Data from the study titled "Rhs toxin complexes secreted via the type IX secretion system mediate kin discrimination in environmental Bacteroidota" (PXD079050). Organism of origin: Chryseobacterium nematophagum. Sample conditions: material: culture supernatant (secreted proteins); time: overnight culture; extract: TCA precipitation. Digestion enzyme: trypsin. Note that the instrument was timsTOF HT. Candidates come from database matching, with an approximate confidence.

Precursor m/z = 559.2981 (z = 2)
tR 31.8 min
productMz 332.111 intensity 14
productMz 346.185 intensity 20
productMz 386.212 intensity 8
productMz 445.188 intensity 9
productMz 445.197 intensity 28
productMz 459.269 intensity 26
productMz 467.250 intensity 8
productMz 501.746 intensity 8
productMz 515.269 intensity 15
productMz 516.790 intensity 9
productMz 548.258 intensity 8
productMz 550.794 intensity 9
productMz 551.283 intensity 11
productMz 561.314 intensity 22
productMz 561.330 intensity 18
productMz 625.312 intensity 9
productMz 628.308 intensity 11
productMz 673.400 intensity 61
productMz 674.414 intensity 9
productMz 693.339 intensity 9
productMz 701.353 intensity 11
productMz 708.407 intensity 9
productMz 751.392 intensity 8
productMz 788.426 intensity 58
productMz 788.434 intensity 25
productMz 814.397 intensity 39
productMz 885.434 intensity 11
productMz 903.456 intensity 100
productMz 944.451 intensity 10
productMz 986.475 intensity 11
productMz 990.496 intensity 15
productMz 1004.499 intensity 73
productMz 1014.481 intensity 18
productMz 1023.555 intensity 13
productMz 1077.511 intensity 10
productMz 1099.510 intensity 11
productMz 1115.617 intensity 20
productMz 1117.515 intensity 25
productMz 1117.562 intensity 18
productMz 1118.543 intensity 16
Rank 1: LTDDLTLGNR - 99%
Molecular formula: C46H80N14O18; Precursor mass error: +3.7 ppm; Explained intensity: 50%; Cleavages seen: 6 of 9; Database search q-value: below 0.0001; Precursor neutral mass: 1116.582 Da; Stretches of unproven order: L5-T6, G8-R10
Peak identities: y8 at 903.456, y9 at 1004.499, y6 at 673.400, y7 at 788.426, b4 at 445.197, y4 at 459.269, y3 at 346.185, int(TDD) at 332.111, y9-H2O at 986.475, y8-H2O at 885.434, p-NH3²⁺ at 550.794